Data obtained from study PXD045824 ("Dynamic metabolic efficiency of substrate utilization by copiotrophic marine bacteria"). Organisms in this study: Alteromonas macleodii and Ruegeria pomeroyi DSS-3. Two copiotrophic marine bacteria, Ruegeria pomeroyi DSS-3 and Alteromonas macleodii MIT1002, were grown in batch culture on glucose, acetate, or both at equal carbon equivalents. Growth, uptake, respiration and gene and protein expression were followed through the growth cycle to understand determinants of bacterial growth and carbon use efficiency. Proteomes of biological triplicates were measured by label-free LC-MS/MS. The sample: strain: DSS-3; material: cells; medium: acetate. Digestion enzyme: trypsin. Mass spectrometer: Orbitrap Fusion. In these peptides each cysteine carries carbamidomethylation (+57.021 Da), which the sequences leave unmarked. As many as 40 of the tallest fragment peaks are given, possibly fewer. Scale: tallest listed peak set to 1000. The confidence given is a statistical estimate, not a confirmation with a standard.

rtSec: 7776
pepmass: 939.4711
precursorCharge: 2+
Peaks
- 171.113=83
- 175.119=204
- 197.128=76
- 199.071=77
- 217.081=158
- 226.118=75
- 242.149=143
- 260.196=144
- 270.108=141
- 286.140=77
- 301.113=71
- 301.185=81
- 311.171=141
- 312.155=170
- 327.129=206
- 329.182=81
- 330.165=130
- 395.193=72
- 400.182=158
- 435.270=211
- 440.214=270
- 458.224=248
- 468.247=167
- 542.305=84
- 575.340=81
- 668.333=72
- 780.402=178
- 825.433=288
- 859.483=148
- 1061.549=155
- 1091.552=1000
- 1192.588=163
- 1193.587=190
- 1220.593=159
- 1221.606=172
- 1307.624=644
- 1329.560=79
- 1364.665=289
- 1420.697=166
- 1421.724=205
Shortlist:
1. AGLSEISEPVDMVDIFR (secure, 99%)
PTMs: none
Molecular formula: C82H132N20O28S
Theoretical neutral mass: 1876.9241 Da
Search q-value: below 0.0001
Taxon: Ruegeria pomeroyi
Measured neutral mass: 1876.928 Da
Residues whose order the peaks leave open: A1-L3, P9-D11, M12-D14, I15-F16
Peaks accounted for: 171.113 (GL internal), 175.119 (y1), 197.128 (PV internal), 199.071 (SE-H2O internal), 217.081 (SE internal), 242.149 (b3), 301.185 (a4), 311.171 (b4-H2O), 312.155 (PVD internal), 329.182 (b4), 330.165 (LSE internal), 435.270 (y3), 440.214 (b5-H2O), 458.224 (b5), 780.402 (y6), 1091.552 (y9), 1220.593 (y10), 1221.606 (y10+i), 1307.624 (y11)